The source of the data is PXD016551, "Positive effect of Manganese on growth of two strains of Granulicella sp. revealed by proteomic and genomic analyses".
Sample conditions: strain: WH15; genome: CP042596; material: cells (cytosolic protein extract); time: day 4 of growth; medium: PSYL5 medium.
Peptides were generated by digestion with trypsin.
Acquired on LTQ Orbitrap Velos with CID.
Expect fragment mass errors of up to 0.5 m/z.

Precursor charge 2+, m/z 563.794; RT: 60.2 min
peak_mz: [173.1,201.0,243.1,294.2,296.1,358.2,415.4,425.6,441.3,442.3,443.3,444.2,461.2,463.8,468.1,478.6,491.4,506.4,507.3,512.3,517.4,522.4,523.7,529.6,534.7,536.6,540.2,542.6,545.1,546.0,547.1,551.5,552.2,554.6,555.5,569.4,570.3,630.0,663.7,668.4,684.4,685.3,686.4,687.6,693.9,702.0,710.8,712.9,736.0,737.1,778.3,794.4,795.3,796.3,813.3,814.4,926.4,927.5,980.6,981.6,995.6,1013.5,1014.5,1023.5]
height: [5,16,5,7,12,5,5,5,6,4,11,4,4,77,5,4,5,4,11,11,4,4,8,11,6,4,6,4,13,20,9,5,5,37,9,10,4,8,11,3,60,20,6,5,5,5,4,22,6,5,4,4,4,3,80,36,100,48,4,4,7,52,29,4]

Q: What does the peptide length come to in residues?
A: Length: 10 residues.

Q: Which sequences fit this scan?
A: ISIEDGAFFK
Certainty: almost certain
Alternative assignments: none found

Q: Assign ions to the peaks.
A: [(173.1, "a2"), (201.0, "b2"), (294.2, "y2"), (296.1, "b3-H2O"), (415.4, "a4"), (441.3, "y3"), (443.3, "b4"), (444.2, "b4 iso1"), (463.8, "y8^2"), (507.3, "y9^2"), (512.3, "y4"), (540.2, "b5-H2O"), (554.6, "prec-H2O^2"), (569.4, "y5"), (570.3, "y5 iso1"), (668.4, "b7-H2O"), (684.4, "y6"), (685.3, "y6 iso1"), (686.4, "b7"), (795.3, "y7-H2O"), (813.3, "y7"), (814.4, "y7 iso1"), (926.4, "y8"), (927.5, "y8 iso1"), (980.6, "b9"), (1013.5, "y9"), (1014.5, "y9 iso1")]

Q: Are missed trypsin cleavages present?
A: No, none.

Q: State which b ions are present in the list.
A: b2, b4, b7 and b9.

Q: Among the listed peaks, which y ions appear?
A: y2, y3, y4, y5, y6, y7, y8 and y9.

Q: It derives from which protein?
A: Cytoskeletal protein CcmA (Bactofilin family) (HDF16_003253, A0A7W7ZEQ6, Granulicella aggregans), residues 135 to 144; the same sequence is also encoded elsewhere (other genes: 1).